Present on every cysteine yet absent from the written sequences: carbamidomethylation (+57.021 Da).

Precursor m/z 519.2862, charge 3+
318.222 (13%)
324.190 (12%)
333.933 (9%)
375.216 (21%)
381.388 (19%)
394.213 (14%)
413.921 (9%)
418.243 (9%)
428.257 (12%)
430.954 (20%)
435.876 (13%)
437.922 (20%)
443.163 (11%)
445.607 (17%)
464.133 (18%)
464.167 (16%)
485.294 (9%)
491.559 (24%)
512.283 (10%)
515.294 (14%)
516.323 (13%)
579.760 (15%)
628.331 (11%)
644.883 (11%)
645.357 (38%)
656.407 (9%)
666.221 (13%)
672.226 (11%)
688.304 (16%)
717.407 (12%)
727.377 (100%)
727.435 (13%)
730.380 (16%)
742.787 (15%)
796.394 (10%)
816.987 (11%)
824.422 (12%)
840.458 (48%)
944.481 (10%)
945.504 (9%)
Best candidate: RTGLSPDIAEVIER
How sure: 0.90
Molecular formula: C66H114N20O23; Theoretical neutral mass: 1554.8366 Da; Intensity explained: 36%; Backbone bonds with an ion: 6 of 13; Protein's organism: Caulobacter vibrioides; Observed mass: 1554.837 Da; Residues whose order the peaks leave open: R1-L4, P6-D7, V11-R14
Peak assignments:
- b4, 428.257
- y9-18^2, 512.283
- b5, 515.294
- y4, 516.323
- y5-17, 628.331
- y5, 645.357
- b7, 727.377
- b8, 840.458

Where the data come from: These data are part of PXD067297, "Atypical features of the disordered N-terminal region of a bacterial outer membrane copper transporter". Taxonomy: Caulobacter vibrioides NA1000. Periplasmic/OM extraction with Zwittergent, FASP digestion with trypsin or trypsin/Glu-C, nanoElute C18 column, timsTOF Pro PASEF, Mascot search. Recorded for this sample: strain: NA1000; medium: PYE. Proteolysis was carried out with trypsin. Tandem mass spectra were obtained on timsTOF Pro.